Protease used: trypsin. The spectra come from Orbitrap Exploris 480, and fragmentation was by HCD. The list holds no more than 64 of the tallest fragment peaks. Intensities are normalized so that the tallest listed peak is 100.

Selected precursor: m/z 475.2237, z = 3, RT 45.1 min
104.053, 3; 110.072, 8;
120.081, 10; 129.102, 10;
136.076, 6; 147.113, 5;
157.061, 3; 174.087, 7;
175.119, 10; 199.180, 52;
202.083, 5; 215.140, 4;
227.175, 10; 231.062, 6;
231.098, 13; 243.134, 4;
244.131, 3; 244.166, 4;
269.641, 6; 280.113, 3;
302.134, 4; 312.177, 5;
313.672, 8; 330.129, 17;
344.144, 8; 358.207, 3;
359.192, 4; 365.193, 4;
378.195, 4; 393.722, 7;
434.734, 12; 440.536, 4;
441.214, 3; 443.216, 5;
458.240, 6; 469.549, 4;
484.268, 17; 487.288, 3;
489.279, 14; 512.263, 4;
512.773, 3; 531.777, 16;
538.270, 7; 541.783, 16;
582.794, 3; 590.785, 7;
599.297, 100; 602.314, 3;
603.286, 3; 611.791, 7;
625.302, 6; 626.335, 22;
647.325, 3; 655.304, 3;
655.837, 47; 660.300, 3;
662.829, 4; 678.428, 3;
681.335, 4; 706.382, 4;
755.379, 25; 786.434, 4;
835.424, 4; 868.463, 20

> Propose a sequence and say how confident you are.
  NSC(+57.02)FEALDKKPD (99%)

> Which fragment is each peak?
imm(F) = 120.08; a2 = 174.09; b2 = 202.08; y2 = 231.10; y6^2 = 358.21; y3 = 359.19; y7^2 = 393.72; y8^2 = 458.24; precursor-NH3^3 = 469.55; y4 = 487.29; y9^2 = 531.78; y5 = 602.31; y10-NH3^2 = 603.29; y10^2 = 611.79; y11^2 = 655.30; y7 = 786.43
Another precursor seems to contribute: IIDDVLEHGKER, charge 3, m/z 475.26; its peaks: y1 = 175.12; b2 = 227.18; y4 = 489.28; y5 = 626.34; y6 = 755.38; y7 = 868.46